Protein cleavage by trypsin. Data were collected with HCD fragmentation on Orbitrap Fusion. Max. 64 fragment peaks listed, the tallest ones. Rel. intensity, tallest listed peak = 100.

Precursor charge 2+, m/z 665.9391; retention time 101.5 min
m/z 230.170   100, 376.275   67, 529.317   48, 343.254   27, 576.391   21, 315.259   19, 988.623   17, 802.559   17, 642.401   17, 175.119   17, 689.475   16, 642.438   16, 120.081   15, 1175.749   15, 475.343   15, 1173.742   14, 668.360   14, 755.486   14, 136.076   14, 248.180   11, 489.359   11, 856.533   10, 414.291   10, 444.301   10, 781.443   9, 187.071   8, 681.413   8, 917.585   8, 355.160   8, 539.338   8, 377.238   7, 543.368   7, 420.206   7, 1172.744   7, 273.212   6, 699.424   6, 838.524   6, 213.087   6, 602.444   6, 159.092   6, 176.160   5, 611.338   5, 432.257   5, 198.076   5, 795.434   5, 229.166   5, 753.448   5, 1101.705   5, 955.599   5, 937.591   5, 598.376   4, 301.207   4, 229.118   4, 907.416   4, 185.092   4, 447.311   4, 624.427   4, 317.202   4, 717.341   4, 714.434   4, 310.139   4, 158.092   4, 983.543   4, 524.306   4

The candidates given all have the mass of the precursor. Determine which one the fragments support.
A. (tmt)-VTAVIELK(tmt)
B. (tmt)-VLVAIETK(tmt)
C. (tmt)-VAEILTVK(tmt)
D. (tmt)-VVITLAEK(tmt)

C, i.e. (tmt)-VAEILTVK(tmt).

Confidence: 0.95
Annotation:
230.170,whole tag
376.275,y_1+
529.317,b_3+
576.391,y_3+
802.559,y_5+
642.401,b_4+
689.475,y_4+
475.343,y_2+
755.486,b_5+
856.533,b_6+
838.524,b_6-H2O+
955.599,b_7+
937.591,b_7-H2O+